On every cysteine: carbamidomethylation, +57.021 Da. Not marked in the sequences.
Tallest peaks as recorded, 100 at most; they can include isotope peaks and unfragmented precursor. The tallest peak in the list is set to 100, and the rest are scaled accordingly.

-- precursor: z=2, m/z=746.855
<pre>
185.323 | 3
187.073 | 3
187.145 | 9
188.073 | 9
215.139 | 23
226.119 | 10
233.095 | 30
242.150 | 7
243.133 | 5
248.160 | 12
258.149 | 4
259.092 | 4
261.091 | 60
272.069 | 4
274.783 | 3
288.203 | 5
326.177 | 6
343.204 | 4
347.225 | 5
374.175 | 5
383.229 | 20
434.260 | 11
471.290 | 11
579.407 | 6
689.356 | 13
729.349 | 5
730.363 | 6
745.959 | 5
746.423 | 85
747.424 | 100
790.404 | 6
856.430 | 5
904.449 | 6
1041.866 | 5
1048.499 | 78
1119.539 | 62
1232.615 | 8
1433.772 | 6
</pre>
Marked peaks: 343.20 [y3 +PAR], 689.36 [y7], 790.40 [y8 +T], 904.45 [y9 +N], 1048.50 [y11 +GS], 1119.54 [y12 +A], 1232.62 [y13 +L], 261.09 [b2 +ME], 374.18 [b3 +L], 233.10 [a2], 215.14 [internal EL-CO], 242.15 [internal LAG], 243.13 [internal EL]
Putative peptide: MELAGSNTTASSPAR
Reliability: confident, 99%
Alternatives: none
Mods: none; Formula: C59H101N19O24S; Cleavages seen: 7 of 14; Measured neutral mass: 1491.695 Da; Residues the ladder does not order: M1-E2, G5-S6, T9-S12, P13-R15

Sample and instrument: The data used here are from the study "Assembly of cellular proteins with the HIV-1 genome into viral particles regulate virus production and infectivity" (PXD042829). Source organism: Homo sapiens. Sample details: strain: SupT1; material: whole-cell lysate; dataset: whole-cell proteome. Protease: trypsin. Mass spectrometer used: Q Exactive. The software merged each recognised isotope cluster into one peak at charge 1.